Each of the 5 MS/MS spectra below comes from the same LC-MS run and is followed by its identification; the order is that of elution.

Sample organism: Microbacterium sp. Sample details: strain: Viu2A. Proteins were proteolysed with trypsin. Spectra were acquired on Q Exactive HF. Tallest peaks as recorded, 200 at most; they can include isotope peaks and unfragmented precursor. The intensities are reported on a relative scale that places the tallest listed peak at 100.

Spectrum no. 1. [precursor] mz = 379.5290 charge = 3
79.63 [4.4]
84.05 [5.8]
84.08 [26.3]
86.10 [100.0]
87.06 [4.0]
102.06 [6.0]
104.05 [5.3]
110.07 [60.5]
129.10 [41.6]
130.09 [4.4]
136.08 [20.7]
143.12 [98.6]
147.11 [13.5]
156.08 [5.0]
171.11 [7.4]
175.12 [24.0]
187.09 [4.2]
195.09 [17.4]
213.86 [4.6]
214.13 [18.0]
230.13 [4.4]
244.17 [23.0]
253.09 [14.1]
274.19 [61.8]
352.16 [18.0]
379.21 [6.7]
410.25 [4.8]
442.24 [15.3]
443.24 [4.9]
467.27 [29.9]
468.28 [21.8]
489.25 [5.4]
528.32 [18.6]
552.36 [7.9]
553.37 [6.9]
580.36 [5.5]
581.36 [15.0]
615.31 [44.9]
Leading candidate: GIVDHPEDVR (90%)
What each peak is: y(1) at 175.12, y(2) at 274.19, y(5) at 615.31, b(2) at 171.11, a(2) at 143.12, internal DH at 253.09, internal VDH at 352.16, immonium E-H2O at 84.05, immonium L/I at 86.10, immonium E at 102.06, immonium H at 110.07

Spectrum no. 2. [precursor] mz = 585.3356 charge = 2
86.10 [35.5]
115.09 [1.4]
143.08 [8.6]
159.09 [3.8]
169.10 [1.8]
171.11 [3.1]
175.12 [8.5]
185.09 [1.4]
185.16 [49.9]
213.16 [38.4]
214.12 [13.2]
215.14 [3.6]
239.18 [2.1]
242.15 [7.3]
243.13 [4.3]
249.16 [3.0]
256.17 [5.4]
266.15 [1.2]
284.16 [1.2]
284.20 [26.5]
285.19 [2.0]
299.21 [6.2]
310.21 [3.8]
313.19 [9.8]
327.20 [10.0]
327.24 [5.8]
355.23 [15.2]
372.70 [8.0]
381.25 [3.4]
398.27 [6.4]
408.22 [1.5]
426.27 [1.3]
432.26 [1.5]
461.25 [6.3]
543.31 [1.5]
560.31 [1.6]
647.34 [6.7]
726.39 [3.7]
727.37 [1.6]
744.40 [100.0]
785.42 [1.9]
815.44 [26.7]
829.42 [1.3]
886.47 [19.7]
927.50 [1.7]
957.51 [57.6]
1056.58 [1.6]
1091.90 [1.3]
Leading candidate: LVAAAPSVASQR (99%)
What each peak is: y(1) at 175.12, y(4) at 461.25, y(5) at 560.31, y(6) at 647.34, y(7) at 744.40, y(7)^2+ at 372.70, y(8) at 815.44, y(8)^2+ at 408.22, y(9) at 886.47, y(10) at 957.51, y(11) at 1056.58, b(2) at 213.16, b(3) at 284.20, b(4) at 355.23, b(5) at 426.27, y(7)-H2O at 726.39, y(7)-NH3 at 727.37, a(2) at 185.16, a(4) at 327.24, a(5) at 398.27, internal AA-CO at 115.09, internal AA at 143.08, internal AP at 169.10, internal VA at 171.11, internal PS at 185.09, internal AAA at 214.12, internal VAA at 242.15, internal PSV-H2O at 266.15, internal PSV at 284.16, internal VAAA at 313.19, immonium L/I at 86.10

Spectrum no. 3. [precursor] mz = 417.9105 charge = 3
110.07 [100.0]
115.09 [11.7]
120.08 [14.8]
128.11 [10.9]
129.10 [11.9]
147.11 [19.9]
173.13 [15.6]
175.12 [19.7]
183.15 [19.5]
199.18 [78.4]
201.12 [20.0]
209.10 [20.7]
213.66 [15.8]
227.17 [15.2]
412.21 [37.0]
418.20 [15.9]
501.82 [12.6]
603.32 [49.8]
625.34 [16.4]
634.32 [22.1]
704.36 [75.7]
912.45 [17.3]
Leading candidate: ILIAHTGGGSGLR (90%)
What each peak is: y(1) at 175.12, y(7) at 603.32, y(8) at 704.36, y(10) at 912.45, b(2) at 227.17, y(9)-H2O^2+ at 412.21, a(2) at 199.18, internal AH at 209.10, immonium H at 110.07

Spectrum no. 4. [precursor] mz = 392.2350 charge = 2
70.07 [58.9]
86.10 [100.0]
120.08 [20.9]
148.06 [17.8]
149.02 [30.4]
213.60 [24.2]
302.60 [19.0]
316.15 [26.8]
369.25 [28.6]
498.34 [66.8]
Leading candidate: VVVAVPAE (90%)
What each peak is: y(1) at 148.06, y(3) at 316.15, b(4) at 369.25, immonium P at 70.07

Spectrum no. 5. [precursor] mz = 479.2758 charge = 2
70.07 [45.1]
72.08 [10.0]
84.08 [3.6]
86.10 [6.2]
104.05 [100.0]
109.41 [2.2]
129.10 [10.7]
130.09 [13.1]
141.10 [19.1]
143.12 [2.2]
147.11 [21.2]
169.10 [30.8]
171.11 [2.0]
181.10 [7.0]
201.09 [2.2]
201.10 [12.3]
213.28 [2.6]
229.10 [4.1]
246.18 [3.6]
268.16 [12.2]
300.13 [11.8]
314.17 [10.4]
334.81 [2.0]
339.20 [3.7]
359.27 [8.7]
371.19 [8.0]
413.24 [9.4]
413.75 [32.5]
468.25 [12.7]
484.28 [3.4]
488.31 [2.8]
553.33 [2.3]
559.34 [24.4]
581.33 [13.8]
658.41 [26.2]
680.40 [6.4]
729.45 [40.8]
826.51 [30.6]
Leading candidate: MPAVAELVK (99%)
What each peak is: y(1) at 147.11, y(2) at 246.18, y(3) at 359.27, y(4) at 488.31, y(5) at 559.34, y(6) at 658.41, y(7) at 729.45, y(8) at 826.51, y(8)^2+ at 413.75, b(2) at 229.10, b(3) at 300.13, y(1)-H2O at 129.10, y(1)-NH3 at 130.09, a(2) at 201.10, internal PA-CO at 141.10, internal AV-CO at 143.12, internal PA at 169.10, internal AV at 171.11, internal AE at 201.09, internal PAV at 268.16, internal AEL at 314.17, internal PAVA at 339.20, internal AVAE at 371.19, internal VAEL at 413.24, internal PAVAE at 468.25, internal PAVAEL at 581.33, immonium P at 70.07, immonium V at 72.08, immonium K-NH3 at 84.08, immonium L/I at 86.10, immonium M at 104.05